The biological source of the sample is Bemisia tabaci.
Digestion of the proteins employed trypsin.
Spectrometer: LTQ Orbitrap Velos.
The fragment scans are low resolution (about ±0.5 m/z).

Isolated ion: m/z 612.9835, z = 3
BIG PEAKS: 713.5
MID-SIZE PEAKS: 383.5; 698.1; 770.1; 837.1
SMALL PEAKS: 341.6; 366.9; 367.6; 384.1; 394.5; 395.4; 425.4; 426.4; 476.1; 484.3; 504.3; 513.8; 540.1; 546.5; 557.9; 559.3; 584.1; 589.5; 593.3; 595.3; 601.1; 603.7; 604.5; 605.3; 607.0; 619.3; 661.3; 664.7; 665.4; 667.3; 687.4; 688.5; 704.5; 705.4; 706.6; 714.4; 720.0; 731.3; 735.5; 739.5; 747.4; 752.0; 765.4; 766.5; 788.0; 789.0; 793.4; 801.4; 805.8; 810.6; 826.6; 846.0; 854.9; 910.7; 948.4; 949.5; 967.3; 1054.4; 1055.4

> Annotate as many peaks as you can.
383.5,y(6)++
425.4,y(3)
426.4,y(3) 13C
557.9,y(9)++
698.1,b(13)-H2O++
705.4,b(7)-H2O
713.5,y(12)++
765.4,y(6)
766.5,y(6) 13C
770.1,y(13)++
826.6,y(14)++
837.1,b(15)-H2O++
1054.4,b(10)-H2O
1055.4,b(10)-H2O 13C

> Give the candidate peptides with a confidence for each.
QGLLPLTFSDPKDYDK
Reliability: almost certain

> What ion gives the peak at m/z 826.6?
m/z 826.6, ion y(14)++, the last 14 residues (LLPLTFSDPKDYDK), charge 2+.